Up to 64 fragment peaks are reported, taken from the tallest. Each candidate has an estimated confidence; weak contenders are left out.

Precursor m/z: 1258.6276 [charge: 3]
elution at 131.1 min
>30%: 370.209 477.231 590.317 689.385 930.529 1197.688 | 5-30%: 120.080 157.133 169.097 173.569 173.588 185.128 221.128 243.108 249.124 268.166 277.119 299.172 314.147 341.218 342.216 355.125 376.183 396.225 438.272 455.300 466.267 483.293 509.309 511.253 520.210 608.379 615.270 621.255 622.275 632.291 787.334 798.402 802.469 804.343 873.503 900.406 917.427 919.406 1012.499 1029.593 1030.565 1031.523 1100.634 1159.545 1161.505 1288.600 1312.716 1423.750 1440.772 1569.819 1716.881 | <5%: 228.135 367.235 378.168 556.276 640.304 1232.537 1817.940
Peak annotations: 376.18 -> y4 | 477.23 -> y5 | 590.32 -> y6 | 689.39 -> y7 | 802.47 -> y8 | 873.50 -> y9 | 930.53 -> y10 | 1029.59 -> y11 | 1100.63 -> y12 | 1197.69 -> y13 | 1312.72 -> y14 | 1440.77 -> y15 | 1569.82 -> y16 | 1716.88 -> y17 | 1817.94 -> y18 | 185.13 -> b2 | 299.17 -> b3 | 370.21 -> b4 | 483.29 -> b5 | 632.29 -> b6 | 804.34 -> b8 | 917.43 -> b9 | 1159.55 -> b11 | 1288.60 -> b12 | 1423.75 -> y15-NH3 | 466.27 -> b5-NH3 | 615.27 -> b6-NH3 | 900.41 -> b9-NH3 | 1012.50 -> b10-H2O | 157.13 -> a2 | 342.22 -> a4 | 455.30 -> a5 | 169.10 -> internal-PA | 221.13 -> internal-TF-CO | 228.14 -> internal-LN | 243.11 -> internal-NQ | 249.12 -> internal-TF | 268.17 -> internal-PAV | 277.12 -> internal-FE | 314.15 -> internal-NQA | 341.22 -> internal-VGAI | 378.17 -> internal-ETF | 396.23 -> internal-PAVGA | 509.31 -> internal-PAVGAI | 120.08 -> Imm-F
Proposed sequence: ALNALC[Methylthio]N[Deamidated]GLIEELNQALETFEQDPAVGAIVLTGGDK, 95%
Calculated monoisotopic mass: 3772.8539 Da; Precursor mass error: +1.9 ppm; Cleavages seen: 24 of 35; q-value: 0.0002; Measured neutral mass: 3772.861 Da; Order taken from the database: A1-L2, N7-G8, I10-E11, L13-E18, G33-K36

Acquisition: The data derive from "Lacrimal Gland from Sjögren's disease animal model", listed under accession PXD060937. This one is from Mus musculus. Recorded for this sample: material: lacrimal gland; strain: NOR/LtJ (NOD-derived); health: Sjögren's disease model (dry eye); time: 38 weeks of age; extract: urea lysate, S-Trap tryptic digest. The protease here was trypsin. The spectra come from Orbitrap Fusion ETD, and fragmentation was by HCD.